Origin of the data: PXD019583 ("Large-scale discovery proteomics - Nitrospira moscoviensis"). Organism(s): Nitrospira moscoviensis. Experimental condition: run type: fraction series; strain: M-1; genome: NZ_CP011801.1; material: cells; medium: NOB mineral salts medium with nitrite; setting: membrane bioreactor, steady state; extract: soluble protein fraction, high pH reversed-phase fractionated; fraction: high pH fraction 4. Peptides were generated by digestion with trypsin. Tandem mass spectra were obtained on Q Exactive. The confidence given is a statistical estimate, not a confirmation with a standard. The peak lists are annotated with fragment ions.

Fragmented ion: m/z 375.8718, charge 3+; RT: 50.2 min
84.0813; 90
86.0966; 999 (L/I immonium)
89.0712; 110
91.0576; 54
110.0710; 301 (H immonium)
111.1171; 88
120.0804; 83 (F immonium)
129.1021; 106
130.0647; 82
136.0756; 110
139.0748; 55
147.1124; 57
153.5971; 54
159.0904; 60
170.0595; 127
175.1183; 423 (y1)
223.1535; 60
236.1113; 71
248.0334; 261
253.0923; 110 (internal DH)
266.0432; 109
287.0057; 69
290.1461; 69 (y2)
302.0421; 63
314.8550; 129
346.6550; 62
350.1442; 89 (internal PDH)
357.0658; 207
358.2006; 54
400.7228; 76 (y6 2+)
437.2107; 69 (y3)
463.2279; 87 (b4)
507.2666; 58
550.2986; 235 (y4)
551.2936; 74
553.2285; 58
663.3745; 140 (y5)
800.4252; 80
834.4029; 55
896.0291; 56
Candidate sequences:
#1 LPDHILFDR: 99%
Share of listed intensity explained: 52%
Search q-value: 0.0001
Protein: Carbamoyltransferase (NITMOv2_0344, A0A0K2G849)
Species: Nitrospira moscoviensis
Observed mass: 1124.594 Da
Order not fixed by the main ion series: L1-D3